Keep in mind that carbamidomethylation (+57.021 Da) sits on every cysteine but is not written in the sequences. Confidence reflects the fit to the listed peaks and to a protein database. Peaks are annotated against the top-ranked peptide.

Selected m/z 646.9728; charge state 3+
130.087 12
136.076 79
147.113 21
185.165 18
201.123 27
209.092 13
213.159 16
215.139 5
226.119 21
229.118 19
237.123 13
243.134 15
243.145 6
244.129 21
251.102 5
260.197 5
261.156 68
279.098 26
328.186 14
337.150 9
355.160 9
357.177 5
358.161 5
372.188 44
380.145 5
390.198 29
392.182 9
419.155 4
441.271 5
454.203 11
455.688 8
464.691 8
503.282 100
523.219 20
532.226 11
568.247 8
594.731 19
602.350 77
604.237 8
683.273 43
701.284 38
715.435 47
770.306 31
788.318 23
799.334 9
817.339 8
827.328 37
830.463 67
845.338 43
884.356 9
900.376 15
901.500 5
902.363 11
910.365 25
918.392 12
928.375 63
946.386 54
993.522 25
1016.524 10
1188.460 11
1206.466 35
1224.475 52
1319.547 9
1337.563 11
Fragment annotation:
130.087 → y1-NH3
136.076 → imm Y
147.113 → y1
185.165 → internal LV-CO
201.123 → internal DL-CO
213.159 → internal LV
215.139 → internal LE-CO
229.118 → internal DL
243.134 → internal LE
243.145 → y2-H2O
244.129 → y2-NH3
251.102 → internal YD-CO
261.156 → y2
279.098 → internal YD
328.186 → internal DLV
357.177 → internal LEN
372.188 → y3-H2O
380.145 → internal TYD
390.198 → y3
392.182 → internal YDL
441.271 → internal DLVL
454.203 → b4-H2O
464.691 → b9-H2O²⁺
503.282 → y4
568.247 → b5-H2O
602.350 → y5
683.273 → b6-H2O
701.284 → b6
715.435 → y6
770.306 → b7-H2O
788.318 → b7
817.339 → a8
827.328 → b8-H2O
830.463 → y7
845.338 → b8
918.392 → a9
928.375 → b9-H2O
946.386 → b9
993.522 → y8
1206.466 → b11-H2O
1224.475 → b11
1319.547 → b12-H2O
1337.563 → b12
Top candidate: EADRNDSGTYDLVLENK, firm
Elemental formula: C80H127N23O33 | Calculated mass: 1937.8967 Da | Precursor error: -0.0 ppm | Backbone bonds with an ion: 11 of 16 | Protein's organism: Mus musculus | Residues the ladder does not order: E1-D6

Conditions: The analysed material came from Mus musculus. The sample: material: soleus muscle fiber sarcoplasm, laser-microdissected; extract: tryptic digest. The proteins had been digested by trypsin. The data come from Q Exactive.